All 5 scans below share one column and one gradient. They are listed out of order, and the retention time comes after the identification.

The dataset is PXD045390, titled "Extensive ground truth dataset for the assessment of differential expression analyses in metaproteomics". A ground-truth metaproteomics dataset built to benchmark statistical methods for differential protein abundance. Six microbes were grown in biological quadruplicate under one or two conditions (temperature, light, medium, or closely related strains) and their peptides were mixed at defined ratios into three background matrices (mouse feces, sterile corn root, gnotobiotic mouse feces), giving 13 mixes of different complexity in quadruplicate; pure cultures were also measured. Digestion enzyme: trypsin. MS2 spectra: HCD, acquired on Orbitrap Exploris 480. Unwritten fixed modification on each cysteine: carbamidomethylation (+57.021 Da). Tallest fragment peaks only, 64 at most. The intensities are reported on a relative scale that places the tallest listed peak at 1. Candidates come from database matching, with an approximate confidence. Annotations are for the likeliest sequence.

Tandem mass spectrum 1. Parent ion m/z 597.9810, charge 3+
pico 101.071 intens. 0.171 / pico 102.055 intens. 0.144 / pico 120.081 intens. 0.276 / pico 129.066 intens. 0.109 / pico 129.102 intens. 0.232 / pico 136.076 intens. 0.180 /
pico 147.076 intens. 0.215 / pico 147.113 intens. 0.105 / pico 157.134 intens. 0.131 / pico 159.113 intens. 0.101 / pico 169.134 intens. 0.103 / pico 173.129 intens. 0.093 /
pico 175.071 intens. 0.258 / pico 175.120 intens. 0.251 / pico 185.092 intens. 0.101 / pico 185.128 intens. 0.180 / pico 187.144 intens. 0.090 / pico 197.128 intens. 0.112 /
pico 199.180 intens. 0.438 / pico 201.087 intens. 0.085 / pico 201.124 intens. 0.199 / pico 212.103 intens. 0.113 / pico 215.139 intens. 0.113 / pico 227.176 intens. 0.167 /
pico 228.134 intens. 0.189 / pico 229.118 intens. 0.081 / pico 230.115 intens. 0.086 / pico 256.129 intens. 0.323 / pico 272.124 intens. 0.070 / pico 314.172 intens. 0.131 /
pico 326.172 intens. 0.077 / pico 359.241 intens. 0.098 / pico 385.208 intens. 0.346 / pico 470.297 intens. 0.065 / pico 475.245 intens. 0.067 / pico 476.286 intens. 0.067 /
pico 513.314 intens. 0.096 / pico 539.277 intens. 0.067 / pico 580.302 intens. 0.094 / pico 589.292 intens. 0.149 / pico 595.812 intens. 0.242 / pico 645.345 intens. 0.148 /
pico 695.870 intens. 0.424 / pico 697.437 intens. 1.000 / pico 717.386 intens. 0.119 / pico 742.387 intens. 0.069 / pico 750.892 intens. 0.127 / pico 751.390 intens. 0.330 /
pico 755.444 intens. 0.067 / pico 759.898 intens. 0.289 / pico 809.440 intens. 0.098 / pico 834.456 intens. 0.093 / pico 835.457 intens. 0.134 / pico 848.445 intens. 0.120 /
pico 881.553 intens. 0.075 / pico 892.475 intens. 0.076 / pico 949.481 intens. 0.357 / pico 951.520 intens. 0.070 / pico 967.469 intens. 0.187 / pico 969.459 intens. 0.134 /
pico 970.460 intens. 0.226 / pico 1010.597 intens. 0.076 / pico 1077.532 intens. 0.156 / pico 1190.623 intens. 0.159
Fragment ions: y1 at 175.120 | y3 at 359.241 | y5 at 589.292 | y6 at 717.386 | y7 at 848.445 | y8 at 949.481 | y8(2+) at 475.245 | y9 at 1077.532 | y9(2+) at 539.277 | y10 at 1190.623 | y10(2+) at 595.812 | y11(2+) at 645.345 | y12(2+) at 695.870 | y13(2+) at 759.898 | y14(2+) at 809.440 | b2 at 175.071 | y13-18(2+) at 750.892 | y13-17(2+) at 751.390 | b3-18 at 256.129 | a2 at 147.076 | Imm-Q at 101.071
Candidates:
- SSVQTVLQTMKDDLAR (confidence 0.99)
Probable second peptide in the scan: LAEAIPLAGALR (2+), giving b2 at 185.128 | b3 at 314.172 | b4 at 385.208 | y7 at 697.437 | y9 at 881.553 | y10 at 1010.597
RT (min): 97.4

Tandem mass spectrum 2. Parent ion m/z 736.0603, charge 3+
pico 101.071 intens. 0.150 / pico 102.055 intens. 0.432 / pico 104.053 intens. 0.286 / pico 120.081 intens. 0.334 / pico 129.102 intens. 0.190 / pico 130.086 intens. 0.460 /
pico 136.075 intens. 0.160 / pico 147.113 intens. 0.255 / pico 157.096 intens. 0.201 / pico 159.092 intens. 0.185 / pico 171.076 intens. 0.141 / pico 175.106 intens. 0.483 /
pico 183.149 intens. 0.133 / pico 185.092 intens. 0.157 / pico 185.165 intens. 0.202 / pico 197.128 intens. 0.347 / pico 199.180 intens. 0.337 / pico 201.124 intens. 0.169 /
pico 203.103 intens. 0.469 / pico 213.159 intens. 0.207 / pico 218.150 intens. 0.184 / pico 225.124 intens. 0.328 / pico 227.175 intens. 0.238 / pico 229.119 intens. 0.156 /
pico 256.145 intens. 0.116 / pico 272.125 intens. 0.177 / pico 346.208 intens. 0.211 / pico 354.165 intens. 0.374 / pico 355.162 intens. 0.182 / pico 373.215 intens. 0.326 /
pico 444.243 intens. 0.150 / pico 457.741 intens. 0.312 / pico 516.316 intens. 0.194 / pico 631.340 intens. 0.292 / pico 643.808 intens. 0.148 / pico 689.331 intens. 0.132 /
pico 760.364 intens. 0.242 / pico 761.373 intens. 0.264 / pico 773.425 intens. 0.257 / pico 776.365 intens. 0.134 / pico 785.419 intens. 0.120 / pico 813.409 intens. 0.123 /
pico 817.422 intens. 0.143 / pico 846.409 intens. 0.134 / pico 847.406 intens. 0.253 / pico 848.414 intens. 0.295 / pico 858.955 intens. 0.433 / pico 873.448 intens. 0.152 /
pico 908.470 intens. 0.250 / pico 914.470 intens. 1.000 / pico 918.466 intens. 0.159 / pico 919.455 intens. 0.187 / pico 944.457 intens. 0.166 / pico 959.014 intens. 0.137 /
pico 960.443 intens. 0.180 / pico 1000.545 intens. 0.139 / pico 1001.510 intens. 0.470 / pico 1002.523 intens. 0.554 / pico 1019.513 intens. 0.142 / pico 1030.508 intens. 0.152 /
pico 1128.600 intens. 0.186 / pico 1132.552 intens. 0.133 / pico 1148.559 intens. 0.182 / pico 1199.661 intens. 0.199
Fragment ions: y1 at 147.113 | y6 at 773.425 | y8 at 1000.545 | y9 at 1128.600 | y10 at 1199.661 | y13(2+) at 785.419 | y14(2+) at 858.955 | y16(2+) at 959.014 | y17(2+) at 1002.523 | b2 at 203.103 | b18(2+) at 1030.508 | y1-18 at 129.102 | y1-17 at 130.086 | b2-18 at 185.092 | b3-18 at 272.125 | a2 at 175.106 | Imm-Q at 101.071 | Imm-E at 102.055 | Imm-F at 120.081
Candidates:
- TTSTVFQELAQNIQNDIRK (confidence 0.90)
RT (min): 114.0

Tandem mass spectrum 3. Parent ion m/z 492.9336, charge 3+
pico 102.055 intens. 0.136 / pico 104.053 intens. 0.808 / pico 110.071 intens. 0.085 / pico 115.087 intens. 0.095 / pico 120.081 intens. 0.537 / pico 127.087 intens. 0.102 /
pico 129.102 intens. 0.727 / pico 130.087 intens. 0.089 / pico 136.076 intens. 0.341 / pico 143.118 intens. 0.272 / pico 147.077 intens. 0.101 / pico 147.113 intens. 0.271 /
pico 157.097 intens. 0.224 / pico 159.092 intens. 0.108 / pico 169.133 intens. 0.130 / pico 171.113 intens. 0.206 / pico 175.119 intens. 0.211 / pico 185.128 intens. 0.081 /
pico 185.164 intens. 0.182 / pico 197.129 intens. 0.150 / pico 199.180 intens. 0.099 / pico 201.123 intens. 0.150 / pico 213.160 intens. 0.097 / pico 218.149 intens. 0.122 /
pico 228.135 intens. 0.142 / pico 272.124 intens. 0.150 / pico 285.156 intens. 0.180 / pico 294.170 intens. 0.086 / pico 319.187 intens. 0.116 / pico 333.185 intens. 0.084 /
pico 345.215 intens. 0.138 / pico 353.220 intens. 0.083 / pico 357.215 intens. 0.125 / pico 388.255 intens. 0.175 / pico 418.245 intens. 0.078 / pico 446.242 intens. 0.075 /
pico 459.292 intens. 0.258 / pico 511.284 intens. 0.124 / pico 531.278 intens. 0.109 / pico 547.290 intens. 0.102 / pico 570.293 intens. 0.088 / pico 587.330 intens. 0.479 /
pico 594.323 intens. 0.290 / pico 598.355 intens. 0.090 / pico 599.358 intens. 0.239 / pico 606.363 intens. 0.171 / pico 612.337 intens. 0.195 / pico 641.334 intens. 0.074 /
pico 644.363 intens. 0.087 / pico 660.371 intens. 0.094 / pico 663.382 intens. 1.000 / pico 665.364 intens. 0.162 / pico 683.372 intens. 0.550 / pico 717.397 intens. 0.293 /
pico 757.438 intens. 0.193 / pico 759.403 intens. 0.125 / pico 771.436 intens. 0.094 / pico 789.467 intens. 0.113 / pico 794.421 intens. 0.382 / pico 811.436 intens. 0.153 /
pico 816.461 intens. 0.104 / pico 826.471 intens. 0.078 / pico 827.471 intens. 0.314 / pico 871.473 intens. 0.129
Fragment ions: y1 at 147.113 | y2 at 218.149 | y4 at 388.255 | y5 at 459.292 | y6 at 606.363 | y7 at 663.382 | y8 at 794.421 | b3 at 357.215 | b5 at 511.284 | b6 at 612.337 | b7 at 683.372 | y1-18 at 129.102 | y1-17 at 130.087 | y2-17 at 201.123 | b6-18 at 594.323 | b7-18 at 665.364 | b7-18(2+) at 333.185 | int LA at 185.128 | Imm-M at 104.053 | Imm-F at 120.081
Candidates:
- KDIPGTAMGFAGLAK (confidence 0.99)
Probable second peptide in the scan: GLVGIAMPTK (2+), giving b2 at 171.113 | y3 at 345.215 | y5 at 547.290 | y6 at 660.371 | y7 at 717.397 | y8 at 816.461
RT (min): 80.4

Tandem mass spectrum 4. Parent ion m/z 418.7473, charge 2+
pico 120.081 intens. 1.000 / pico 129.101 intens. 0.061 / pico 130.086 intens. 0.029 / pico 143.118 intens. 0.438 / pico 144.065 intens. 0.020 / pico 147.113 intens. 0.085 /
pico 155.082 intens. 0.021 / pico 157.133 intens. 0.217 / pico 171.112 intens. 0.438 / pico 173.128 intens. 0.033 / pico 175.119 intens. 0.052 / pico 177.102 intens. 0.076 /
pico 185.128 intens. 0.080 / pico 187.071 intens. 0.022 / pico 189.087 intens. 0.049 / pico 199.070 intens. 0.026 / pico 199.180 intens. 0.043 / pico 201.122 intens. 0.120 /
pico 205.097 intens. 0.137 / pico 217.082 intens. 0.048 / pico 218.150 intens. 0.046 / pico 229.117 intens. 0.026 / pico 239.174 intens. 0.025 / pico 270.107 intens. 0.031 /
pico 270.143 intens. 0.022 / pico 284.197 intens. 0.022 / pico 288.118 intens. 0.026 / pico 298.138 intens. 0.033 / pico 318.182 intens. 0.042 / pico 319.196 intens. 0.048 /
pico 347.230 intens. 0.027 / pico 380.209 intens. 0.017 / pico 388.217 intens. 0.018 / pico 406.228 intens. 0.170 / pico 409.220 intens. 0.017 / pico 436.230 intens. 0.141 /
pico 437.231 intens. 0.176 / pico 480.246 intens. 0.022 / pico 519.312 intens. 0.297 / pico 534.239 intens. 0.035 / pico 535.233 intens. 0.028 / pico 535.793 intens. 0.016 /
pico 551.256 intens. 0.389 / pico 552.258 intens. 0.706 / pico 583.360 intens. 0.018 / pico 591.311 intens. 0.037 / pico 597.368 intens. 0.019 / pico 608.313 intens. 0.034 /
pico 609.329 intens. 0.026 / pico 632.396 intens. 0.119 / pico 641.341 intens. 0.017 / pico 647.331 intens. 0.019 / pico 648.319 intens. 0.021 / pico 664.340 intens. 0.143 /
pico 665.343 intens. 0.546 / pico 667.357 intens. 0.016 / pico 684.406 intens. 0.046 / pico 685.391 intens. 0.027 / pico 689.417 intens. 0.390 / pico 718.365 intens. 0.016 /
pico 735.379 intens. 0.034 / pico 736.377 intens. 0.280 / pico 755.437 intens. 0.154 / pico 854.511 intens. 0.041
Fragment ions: y1 at 147.113 | y2 at 218.150 | y3 at 319.196 | y4 at 406.228 | y5 at 519.312 | y6 at 632.396 | y7 at 689.417 | b2 at 205.097 | b3 at 318.182 | y1-18 at 129.101 | y1-17 at 130.086 | y2-17 at 201.122 | y4-18 at 388.217 | a2 at 177.102 | int GII at 284.197 | Imm-F at 120.081
Candidates:
- FGIISTAK (confidence 0.98)
Probable second peptide in the scan: LADTVASHLSIK (3+), giving b2 at 185.128 | y3 at 347.230 | y5 at 597.368 | y6 at 684.406 | y7 at 755.437 | y8 at 854.511
RT (min): 62.3

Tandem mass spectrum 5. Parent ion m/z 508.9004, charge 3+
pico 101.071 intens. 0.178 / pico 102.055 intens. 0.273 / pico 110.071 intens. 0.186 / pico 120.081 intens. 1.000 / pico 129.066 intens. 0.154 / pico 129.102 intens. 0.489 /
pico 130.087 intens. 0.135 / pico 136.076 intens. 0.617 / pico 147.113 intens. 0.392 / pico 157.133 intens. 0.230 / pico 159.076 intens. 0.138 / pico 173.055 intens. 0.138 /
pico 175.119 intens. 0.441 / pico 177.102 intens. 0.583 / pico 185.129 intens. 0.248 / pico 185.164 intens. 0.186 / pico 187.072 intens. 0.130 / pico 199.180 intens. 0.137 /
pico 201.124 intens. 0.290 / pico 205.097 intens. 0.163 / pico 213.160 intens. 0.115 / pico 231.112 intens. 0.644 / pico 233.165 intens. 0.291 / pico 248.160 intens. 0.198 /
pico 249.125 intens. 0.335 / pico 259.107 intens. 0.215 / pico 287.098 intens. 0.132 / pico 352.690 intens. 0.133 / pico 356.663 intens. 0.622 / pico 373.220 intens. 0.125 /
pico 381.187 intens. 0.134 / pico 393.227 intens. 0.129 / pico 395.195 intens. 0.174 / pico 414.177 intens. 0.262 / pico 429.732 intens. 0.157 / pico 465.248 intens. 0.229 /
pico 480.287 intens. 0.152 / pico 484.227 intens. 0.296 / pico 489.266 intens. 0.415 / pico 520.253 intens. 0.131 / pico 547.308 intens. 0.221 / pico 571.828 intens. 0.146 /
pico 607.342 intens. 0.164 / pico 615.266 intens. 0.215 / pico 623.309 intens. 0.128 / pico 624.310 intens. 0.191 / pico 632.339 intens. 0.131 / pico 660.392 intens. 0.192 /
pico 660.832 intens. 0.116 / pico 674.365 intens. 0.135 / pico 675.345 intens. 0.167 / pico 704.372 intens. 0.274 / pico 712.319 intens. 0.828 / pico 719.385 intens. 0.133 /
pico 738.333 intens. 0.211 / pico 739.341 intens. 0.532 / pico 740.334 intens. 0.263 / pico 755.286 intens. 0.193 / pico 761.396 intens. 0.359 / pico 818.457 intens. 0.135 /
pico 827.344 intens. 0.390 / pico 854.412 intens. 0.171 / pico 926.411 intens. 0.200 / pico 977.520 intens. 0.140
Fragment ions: y1 at 175.119 | y4 at 484.227 | y5 at 615.266 | y6 at 712.319 | y6(2+) at 356.663 | y7 at 827.344 | y7(2+) at 414.177 | y8 at 926.411 | y9(2+) at 520.253 | b2 at 173.055 | b3 at 287.098 | Imm-Q at 101.071 | Imm-H at 110.071
Candidates:
- DGNQALVDPMGHDR (confidence 0.99)
RT (min): 60.0